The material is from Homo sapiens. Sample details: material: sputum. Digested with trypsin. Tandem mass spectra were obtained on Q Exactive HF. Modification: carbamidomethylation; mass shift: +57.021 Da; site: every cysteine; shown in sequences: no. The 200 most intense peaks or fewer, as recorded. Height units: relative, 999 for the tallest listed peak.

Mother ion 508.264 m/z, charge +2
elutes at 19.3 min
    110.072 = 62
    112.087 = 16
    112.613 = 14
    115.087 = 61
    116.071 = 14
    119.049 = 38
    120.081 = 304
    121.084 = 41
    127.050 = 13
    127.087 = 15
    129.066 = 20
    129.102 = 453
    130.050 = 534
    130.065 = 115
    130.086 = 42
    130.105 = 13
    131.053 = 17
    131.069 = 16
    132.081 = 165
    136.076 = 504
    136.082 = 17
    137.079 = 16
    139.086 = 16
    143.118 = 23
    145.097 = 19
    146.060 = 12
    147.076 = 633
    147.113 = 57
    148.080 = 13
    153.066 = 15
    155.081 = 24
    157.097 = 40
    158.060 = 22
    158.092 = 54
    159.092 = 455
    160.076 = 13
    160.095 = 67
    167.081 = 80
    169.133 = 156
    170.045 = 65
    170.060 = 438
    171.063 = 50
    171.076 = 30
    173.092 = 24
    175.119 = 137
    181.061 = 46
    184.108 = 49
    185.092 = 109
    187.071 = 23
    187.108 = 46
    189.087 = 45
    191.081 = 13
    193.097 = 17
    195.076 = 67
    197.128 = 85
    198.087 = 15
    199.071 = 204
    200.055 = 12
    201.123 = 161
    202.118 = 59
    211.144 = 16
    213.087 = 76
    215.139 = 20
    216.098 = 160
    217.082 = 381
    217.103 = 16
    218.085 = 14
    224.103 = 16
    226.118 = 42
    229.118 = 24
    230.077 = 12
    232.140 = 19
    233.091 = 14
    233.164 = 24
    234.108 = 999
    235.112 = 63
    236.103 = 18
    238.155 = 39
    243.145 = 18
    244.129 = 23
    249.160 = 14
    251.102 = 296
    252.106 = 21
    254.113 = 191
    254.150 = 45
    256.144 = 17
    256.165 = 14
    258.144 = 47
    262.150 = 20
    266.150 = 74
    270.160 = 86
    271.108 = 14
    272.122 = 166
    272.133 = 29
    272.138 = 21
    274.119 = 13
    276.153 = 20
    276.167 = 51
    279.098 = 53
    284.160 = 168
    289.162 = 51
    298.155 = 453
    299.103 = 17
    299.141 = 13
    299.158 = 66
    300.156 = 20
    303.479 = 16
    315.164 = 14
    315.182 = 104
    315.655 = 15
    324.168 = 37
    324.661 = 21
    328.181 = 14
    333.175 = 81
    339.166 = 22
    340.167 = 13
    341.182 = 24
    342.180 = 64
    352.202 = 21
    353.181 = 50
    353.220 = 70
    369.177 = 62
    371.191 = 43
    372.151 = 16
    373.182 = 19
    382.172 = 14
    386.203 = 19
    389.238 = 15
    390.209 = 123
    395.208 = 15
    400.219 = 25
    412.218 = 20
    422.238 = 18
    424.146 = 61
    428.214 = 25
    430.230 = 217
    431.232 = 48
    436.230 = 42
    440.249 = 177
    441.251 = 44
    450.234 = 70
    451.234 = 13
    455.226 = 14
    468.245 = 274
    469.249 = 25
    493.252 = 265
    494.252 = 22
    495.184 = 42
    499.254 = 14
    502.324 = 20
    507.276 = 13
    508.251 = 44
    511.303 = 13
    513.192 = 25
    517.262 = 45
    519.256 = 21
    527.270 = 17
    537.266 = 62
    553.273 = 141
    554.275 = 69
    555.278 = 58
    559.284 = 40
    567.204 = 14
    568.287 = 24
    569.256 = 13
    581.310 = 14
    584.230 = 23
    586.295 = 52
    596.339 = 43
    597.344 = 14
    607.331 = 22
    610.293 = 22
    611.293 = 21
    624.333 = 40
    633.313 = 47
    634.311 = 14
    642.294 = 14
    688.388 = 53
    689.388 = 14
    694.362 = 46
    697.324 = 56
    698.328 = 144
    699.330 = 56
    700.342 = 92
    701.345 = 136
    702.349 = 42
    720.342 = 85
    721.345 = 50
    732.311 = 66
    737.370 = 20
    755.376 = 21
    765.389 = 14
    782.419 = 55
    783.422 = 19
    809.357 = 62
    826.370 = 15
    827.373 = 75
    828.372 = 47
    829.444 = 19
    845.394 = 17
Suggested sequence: WKPSSPVSQ - almost certain, 99%
Elemental formula: C46H70N12O14
Calculated mass: 1014.5134 Da
Termini: one end was not made by the enzyme
Order not fixed by the main ion series: P3-S4
Explained peaks:
- 129.066: y1-18
- 130.050: y1-17
- 147.076: y1
- 148.080: y1 M+1
- 159.092: imm W
- 160.095: imm W M+1
- 216.098: y2-18
- 217.082: y2-17
- 217.103: y2-18 M+1
- 218.085: y2-17 M+1
- 234.108: y2
- 235.112: y2 M+1
- 254.113: internal PSS-18
- 266.150: internal SPV-18
- 272.122: internal PSS
- 284.160: internal SPV
- 298.155: b2-17
- 299.158: b2-17 M+1
- 315.164: y3-18
- 315.182: b2
- 333.175: y3
- 342.180: b6^2
- 369.177: internal PSSP
- 371.191: internal SSPV
- 395.208: b3-17
- 400.219: internal KPSS
- 412.218: y4-18
- 430.230: y4
- 431.232: y4 M+1
- 468.245: internal PSSPV
- 469.249: internal PSSPV M+1
- 499.254: parent-18^2
- 517.262: y5
- 555.278: internal PSSPVS
- 568.287: b5-18
- 586.295: b5
- 701.345: y7
- 702.349: y7 M+1
- 765.389: b7-17
- 782.419: b7
- 783.422: b7 M+1
- 829.444: y8